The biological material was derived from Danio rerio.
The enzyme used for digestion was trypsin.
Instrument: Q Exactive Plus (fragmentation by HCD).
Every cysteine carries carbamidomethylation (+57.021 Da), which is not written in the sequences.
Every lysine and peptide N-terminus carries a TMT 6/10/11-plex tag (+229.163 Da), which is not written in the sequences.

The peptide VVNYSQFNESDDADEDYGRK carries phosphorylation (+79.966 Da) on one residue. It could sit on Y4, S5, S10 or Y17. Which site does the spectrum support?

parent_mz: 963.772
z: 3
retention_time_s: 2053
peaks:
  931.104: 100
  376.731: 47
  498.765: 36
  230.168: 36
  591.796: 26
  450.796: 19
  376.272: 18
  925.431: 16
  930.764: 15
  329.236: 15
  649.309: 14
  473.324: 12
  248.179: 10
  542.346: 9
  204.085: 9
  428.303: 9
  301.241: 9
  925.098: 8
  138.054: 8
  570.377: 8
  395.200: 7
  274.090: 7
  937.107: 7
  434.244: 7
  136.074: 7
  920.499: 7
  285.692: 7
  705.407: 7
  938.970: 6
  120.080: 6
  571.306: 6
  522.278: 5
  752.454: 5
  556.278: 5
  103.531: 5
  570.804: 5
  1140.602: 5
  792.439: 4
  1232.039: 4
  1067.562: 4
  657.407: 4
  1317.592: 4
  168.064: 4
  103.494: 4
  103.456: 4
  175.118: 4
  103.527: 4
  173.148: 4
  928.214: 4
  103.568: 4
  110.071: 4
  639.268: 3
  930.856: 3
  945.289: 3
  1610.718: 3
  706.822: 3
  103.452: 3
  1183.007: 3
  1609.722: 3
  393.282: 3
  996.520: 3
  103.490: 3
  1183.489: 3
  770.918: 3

Judged by b5 at 792.439, b6 at 920.499 and b7 at 1067.562, the fit is to S10 and not to S5. There is a fit between b4 at 705.407, b5 at 792.439 and b6 at 920.499 and S10, and none between b4 at 705.407, b5 at 792.439 and b6 at 920.499 and Y4. Agreement with y4²⁺ at 376.731, y6²⁺ at 498.765 and y8²⁺ at 591.796 is found for S10 but not for Y17. The modification is placed on S10, which gives VVNYSQFNES[+79.9663]DDADEDYGRK.

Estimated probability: 99%
Fragment assignments:
931.104 → precursor-H3PO4³⁺
376.731 → y4²⁺
498.765 → y6²⁺
230.168 → cleaved tag
591.796 → y8²⁺
376.272 → y1
329.236 → b1
649.309 → y9²⁺
542.346 → b3
428.303 → b2
301.241 → a1
434.244 → y5²⁺
136.074 → Y immonium
920.499 → b6
705.407 → b4
120.080 → F immonium
752.454 → y4
556.278 → y7²⁺
792.439 → b5
1232.039 → y19-H3PO4²⁺
1067.562 → b7
1610.718 → b12-H3PO4 M+1
706.822 → y10²⁺
1609.722 → b12-H3PO4
996.520 → y6